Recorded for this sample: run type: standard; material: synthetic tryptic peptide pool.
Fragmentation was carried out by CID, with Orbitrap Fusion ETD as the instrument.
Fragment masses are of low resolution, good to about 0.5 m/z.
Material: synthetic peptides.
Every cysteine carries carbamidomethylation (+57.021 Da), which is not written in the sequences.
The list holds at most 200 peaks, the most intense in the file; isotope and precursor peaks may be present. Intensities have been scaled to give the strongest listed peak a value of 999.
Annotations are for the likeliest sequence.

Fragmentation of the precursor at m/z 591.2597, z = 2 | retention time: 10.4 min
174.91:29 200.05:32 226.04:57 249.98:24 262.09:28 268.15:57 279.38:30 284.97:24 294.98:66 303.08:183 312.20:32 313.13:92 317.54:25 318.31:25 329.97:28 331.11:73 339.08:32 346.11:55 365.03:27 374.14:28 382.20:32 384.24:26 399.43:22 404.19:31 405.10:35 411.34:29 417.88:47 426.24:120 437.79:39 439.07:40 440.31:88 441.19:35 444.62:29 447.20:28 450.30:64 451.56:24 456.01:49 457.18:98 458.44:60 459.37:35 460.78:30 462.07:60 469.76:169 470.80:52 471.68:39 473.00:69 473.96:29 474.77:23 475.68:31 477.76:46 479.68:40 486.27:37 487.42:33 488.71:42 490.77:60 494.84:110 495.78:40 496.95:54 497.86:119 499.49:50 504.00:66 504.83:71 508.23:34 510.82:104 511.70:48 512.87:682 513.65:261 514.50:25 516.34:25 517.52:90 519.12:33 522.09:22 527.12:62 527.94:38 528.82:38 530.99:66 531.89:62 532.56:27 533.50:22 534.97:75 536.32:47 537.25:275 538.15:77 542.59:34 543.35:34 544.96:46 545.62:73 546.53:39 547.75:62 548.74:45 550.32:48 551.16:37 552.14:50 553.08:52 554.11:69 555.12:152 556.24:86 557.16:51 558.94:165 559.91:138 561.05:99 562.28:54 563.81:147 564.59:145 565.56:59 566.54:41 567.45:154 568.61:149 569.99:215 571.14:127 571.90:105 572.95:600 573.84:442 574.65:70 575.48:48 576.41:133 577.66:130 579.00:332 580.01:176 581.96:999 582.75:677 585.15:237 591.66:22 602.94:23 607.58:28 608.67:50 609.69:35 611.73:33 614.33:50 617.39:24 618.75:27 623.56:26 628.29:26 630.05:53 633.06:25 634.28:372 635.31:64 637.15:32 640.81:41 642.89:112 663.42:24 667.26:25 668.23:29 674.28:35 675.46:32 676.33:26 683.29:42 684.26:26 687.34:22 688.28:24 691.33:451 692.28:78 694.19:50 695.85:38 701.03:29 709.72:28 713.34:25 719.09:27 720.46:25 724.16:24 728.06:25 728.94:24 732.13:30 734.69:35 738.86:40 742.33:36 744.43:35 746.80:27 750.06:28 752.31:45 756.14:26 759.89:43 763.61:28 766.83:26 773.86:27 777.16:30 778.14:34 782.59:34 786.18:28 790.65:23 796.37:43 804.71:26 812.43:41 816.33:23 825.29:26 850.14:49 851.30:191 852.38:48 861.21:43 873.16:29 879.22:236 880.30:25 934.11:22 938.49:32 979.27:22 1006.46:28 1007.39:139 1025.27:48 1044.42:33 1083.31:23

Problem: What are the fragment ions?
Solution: y4 at 537.25 | y5 +P at 634.28 | y6 +G at 691.33 | y7 +C at 851.30 | y7^2 at 426.24 | y8^2 +S at 469.76 | b3 +[Acetyl]-NSS at 331.11 | b8 at 879.22 | b9 +Q at 1007.39 | b2-18 at 226.04 | b3-18 at 313.13 | y2 or a3 at 303.08 | y3 or b8^2 at 440.31 | p-18^2 at 581.96 | y4 M+1 at 538.15 | y5 M+1 at 635.31 | y6 M+1 at 692.28 | y7 M+1 at 852.38 | b8 M+1 at 880.30

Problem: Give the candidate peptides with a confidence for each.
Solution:
- [Acetyl]-NSSCGPPHQR [0.85]
- something else [0.15]

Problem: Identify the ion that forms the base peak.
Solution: m/z 581.96 is due to p-18^2, that is, the whole peptide after loss of water.

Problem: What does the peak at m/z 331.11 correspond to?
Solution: For m/z 331.11, the assignment is b3: the first 3 residues (NSS), charge 1+.